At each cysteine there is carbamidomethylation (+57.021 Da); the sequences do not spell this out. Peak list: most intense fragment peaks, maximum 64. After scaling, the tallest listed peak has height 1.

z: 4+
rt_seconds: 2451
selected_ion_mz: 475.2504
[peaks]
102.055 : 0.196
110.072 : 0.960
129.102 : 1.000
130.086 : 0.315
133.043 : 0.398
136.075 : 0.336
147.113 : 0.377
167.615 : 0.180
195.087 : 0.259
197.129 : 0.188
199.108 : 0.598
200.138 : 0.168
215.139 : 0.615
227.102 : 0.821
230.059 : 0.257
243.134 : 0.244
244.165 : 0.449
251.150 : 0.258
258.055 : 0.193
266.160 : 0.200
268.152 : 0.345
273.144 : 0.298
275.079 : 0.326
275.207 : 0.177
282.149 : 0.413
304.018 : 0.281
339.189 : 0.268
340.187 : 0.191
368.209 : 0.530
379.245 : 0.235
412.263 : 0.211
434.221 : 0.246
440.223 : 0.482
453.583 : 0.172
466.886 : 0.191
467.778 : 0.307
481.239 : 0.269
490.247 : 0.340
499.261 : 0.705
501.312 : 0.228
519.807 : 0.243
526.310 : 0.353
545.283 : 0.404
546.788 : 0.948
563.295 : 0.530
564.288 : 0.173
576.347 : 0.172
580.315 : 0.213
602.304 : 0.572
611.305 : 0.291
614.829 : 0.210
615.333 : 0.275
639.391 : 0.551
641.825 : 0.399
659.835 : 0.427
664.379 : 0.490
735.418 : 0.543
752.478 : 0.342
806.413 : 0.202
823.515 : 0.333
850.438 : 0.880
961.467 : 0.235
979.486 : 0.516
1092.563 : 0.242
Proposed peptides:
* KLHSNPELEDAYRTPK	almost certain, 99%
Mods: none; Chemical formula: C83H132N24O27; Share of listed intensity explained: 64%
Peak labels: imm(E) (102.06), imm(H) (110.07), y1-H2O (129.10), y1-NH3 (130.09), imm(Y) (136.08), y1 (147.11), int TP (199.11), int EL-CO (215.14), int PE (227.10), int EL (243.13), y2 (244.17), int LH (251.15), b5-NH3++ (282.15), b6++ (339.19), int PEL (340.19), y6++ (368.21), b3 (379.25), y11+++ (440.22), y8-H2O++ (481.24), y8++ (490.25), y4 (501.31), y9++ (546.79), b5-NH3 (563.30), b5 (580.32), y10-H2O++ (602.30), y10++ (611.31), y11++ (659.84), y5 (664.38), y6 (735.42), b7 (806.41), y7 (850.44), y8-H2O (961.47), y8 (979.49), y9 (1092.56)
Probably co-isolated: CNLSQALINHKK (3+, m/z 475.93): b2 (275.08), y2 (275.21), y3 (412.26), y4 (526.31), y5 (639.39), y6 (752.48), y7 (823.52)

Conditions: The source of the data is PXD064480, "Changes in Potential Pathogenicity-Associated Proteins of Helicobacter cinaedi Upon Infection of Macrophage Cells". organism=Helicobacter cinaedi CCUG 18818 = ATCC BAA-847. Experimental condition: strain: ATCC BAA-847. Proteolysis: trypsin. The data come from Q Exactive HF.